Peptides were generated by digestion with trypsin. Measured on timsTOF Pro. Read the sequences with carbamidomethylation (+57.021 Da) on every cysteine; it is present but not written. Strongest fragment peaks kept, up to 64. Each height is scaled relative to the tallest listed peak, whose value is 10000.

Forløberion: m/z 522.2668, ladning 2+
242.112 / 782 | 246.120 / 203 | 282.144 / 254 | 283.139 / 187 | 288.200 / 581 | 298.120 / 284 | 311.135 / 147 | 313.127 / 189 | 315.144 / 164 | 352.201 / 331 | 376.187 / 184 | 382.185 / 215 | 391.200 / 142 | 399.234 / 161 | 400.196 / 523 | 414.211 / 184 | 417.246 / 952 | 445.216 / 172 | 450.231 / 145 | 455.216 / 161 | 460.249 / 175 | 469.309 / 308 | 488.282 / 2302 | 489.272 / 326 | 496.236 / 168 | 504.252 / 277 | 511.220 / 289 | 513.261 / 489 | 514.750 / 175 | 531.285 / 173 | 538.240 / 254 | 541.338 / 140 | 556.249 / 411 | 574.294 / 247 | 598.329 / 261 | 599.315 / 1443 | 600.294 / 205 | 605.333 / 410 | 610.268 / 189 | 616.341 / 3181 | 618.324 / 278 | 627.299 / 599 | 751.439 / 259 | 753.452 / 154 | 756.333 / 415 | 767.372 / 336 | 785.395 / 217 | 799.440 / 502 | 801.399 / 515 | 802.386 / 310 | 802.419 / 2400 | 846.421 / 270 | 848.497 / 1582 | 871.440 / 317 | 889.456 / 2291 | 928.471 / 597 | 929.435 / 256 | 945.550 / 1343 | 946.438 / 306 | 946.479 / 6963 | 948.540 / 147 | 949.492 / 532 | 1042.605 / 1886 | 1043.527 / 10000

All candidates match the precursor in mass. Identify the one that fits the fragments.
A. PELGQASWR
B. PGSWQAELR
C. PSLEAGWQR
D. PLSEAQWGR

Answer: B, PGSWQAELR. Matched b and y ions per candidate: 1 for A, 11 for B, 1 for C and 1 for D.

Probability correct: 99%
Annotated peaks:
y_2: 288.200
y_3: 417.246
y_4: 488.282
y_5: 616.341
y_6: 802.419
y_7: 889.456
y_8: 946.479
b_3: 242.112
b_5: 556.249
b_6: 627.299
b_7: 756.333
y_3-H2O: 399.234
y_5-H2O: 598.329
y_5-NH3: 599.315
y_6-NH3: 785.395
y_7-H2O: 871.440
y_8-H2O: 928.471
y_8-NH3: 929.435
b_5-H2O: 538.240
b_6-NH3: 610.268
precursor-H2O++: 513.261
precursor: 1043.527
int. WQ: 315.144